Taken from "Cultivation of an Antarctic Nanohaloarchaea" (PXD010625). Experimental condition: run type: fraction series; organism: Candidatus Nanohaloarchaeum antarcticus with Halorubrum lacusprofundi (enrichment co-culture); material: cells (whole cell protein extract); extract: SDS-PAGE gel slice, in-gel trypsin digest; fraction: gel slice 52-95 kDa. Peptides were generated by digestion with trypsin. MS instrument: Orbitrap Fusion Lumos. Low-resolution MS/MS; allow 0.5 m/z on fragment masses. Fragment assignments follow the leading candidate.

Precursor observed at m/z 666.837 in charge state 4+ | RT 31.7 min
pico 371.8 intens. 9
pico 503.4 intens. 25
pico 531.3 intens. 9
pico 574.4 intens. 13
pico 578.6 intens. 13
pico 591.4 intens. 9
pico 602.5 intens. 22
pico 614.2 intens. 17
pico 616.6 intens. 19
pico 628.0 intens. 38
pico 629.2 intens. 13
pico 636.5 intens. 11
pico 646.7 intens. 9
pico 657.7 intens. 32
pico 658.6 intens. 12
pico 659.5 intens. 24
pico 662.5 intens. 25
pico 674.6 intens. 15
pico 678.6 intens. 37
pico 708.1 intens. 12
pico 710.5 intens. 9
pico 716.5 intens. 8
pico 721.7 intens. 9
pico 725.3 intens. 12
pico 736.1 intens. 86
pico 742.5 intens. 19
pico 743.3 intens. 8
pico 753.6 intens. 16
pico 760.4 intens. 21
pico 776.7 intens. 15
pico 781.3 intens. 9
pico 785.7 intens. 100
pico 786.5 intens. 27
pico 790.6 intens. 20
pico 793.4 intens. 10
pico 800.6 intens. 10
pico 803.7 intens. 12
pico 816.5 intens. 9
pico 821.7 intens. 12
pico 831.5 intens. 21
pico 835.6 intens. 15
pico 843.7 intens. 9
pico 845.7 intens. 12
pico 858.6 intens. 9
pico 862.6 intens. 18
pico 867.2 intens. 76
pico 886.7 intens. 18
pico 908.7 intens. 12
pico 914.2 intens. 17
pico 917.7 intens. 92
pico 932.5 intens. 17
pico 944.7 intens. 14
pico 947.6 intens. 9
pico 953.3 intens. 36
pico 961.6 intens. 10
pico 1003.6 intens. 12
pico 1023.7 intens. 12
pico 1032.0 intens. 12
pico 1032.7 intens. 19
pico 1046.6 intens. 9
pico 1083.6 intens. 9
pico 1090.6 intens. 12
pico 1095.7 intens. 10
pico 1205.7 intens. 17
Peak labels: y5 = 636.5, y11^2 = 678.6, y12^2 = 736.1, y13^2 = 785.7, y14^2 = 867.2, y15^2 = 917.7, y16^2 = 953.3, y17^2 = 1003.6, b5 = 503.4, b6 = 602.5, b7 = 659.5, b8 = 760.4, b9 = 831.5, b10 = 932.5, b11 = 1095.7, b8-H2O = 742.5, y9^2 or y14^3 = 578.6, parent-H2O^4 = 662.5, b8-H2O isotope = 743.3
Call: RGFAAVGTATYVDEAFSREPIHNR
How sure: 0.99
PTMs: none
Calculated mass: 2663.3204 Da
Intensity explained: 52%
Bond coverage: 10 of 23
Observed mass: 2663.319 Da
Order taken from the database: R1-A5, E14-E19, P20-R24